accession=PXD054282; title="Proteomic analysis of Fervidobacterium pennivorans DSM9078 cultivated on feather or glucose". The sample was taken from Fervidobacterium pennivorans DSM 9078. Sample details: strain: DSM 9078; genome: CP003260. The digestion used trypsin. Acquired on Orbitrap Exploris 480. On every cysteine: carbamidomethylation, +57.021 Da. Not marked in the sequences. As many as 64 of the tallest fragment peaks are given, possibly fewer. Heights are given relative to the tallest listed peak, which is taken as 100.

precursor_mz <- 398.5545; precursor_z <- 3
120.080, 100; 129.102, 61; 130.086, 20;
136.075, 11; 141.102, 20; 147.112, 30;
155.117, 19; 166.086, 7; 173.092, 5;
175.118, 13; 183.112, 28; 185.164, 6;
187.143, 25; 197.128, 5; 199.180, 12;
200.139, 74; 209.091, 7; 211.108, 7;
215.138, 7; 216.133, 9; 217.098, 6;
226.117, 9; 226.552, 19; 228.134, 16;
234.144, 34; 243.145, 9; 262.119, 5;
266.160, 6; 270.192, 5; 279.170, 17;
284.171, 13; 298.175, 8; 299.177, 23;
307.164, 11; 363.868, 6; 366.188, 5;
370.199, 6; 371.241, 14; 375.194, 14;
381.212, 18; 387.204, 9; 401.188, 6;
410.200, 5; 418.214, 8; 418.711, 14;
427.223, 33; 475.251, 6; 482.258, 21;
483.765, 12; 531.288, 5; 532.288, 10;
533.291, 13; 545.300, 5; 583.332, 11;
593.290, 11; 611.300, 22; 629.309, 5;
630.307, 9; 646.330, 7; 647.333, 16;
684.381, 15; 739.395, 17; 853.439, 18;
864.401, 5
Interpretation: NLINKETFSK (very high)
Formula: C53H88N14O17 | Theoretical neutral mass: 1192.6452 Da | Share of listed intensity explained: 55% | Backbone bonds with an ion: 8 of 9 | Protein match: Phosphoglycerate dehydrogenase-like oxidoreductase (Ferpe_0341, H9UAD9) | Residues the ladder does not order: N1-L2
Annotation: imm. F (120.080); y(1)-H2O (129.102); y(1)-NH3 (130.086); y(1) (147.112); a(2) (200.139); b(2)-NH3 (211.108); y(2)-H2O (216.133); b(2) (228.134); y(2) (234.144); int. NK (243.145); y(6)++ (370.199); y(3) (381.212); y(7)-H2O++ (418.214); y(7)-NH3++ (418.711); y(7)++ (427.223); y(8)-NH3++ (475.251); y(4) (482.258); y(8)++ (483.765); y(5)-H2O (593.290); y(5) (611.300); y(6) (739.395); y(7) (853.439)